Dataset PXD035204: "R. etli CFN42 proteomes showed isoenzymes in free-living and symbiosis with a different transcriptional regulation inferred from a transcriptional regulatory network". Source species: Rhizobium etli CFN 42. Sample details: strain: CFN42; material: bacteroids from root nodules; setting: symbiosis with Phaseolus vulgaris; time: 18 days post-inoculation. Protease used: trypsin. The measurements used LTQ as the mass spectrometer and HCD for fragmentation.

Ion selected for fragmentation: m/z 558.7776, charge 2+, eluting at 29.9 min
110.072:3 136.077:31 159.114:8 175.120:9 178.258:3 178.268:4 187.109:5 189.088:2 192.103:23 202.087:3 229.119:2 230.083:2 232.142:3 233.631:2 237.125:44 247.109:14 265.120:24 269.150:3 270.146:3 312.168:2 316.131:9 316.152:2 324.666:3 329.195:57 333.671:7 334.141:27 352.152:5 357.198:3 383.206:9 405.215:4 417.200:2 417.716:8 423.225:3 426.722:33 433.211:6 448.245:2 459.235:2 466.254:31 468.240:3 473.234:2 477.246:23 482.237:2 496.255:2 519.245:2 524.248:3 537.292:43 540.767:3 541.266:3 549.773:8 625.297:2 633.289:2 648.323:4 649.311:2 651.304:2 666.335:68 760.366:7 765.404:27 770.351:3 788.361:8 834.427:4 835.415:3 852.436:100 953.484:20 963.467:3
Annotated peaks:
ion	m/z
y1	175.120
y2	232.142
y3	329.195
y4	466.254
y5	537.292
y5++	269.150
y6	666.335
y6++	333.671
y7	765.404
y7++	383.206
y8	852.436
y8++	426.722
y9	953.484
y9++	477.246
b2	265.120
b3	352.152
b6	651.304
b7	788.361
y3-NH3	312.168
y4-H2O	448.245
y6-H2O	648.323
y6-NH3	649.311
y6-H2O++	324.666
y8-H2O	834.427
y8-NH3	835.415
y8-H2O++	417.716
y9-H2O++	468.240
b2-H2O	247.109
b3-H2O	334.141
b4-H2O	433.211
b6-H2O	633.289
b7-H2O	770.351
a2	237.125
a7	760.366
prec-H2O++	549.773
int. SV-CO	159.114
int. SV	187.109
int. TS	189.088
int. VE	229.119
int. SVE	316.152
int. TSVE	417.200
immonium H	110.072
immonium Y	136.077
Peptide candidates:
  YTSVEAHPGR - almost certain, 99%
Elemental formula: C48H73N15O16 | Precursor mass error: +4.2 ppm | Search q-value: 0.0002 | Organism: Rhizobium etli | Neutral mass: 1115.541 Da